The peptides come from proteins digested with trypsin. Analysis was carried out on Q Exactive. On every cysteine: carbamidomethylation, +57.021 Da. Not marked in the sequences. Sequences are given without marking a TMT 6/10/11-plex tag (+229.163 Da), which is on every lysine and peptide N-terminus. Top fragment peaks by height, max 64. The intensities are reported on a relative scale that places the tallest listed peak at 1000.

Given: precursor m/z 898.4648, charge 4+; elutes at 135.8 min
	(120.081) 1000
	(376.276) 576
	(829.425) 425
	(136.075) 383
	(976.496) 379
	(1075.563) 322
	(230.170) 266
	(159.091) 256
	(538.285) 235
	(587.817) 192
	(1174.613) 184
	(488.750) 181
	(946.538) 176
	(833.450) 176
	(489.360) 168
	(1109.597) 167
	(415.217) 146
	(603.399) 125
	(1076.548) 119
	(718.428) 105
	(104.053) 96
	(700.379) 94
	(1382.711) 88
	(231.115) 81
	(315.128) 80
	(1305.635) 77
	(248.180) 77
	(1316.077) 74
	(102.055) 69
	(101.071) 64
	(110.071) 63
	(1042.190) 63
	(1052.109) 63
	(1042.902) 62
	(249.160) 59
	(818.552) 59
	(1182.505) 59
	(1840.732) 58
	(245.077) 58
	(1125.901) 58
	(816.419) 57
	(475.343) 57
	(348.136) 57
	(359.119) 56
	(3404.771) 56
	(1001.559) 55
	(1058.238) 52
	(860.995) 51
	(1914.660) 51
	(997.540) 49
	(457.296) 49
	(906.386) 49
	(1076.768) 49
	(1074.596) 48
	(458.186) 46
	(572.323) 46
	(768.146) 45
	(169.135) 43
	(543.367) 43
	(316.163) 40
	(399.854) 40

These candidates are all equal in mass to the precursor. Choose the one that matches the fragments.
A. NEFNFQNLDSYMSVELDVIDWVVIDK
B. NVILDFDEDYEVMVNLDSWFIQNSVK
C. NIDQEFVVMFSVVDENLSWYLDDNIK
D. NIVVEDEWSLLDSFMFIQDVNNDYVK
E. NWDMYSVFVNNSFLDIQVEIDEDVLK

C
Matched b and y ions by option: 1 for A, 2 for B, 15 for C, 3 for D and 2 for E.

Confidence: 90%
Marked peaks: 101.071 imm. Q; 102.055 imm. E; 104.053 imm. M; 120.081 imm. F; 136.075 imm. Y; 159.091 imm. W; 230.170 intact tag; 231.115 internal VM; 245.077 internal DE; 359.119 internal DEN; 376.276 y1; 457.296 b2; 458.186 internal VDEN; 489.360 y2; 572.323 b3; 603.399 y3; 700.379 b4; 718.428 y4; 816.419 y5-NH3; 829.425 b5; 833.450 y5; 946.538 y6; 976.496 b6; 1075.563 b7; 1109.597 y7; 1174.613 b8; 1382.711 y9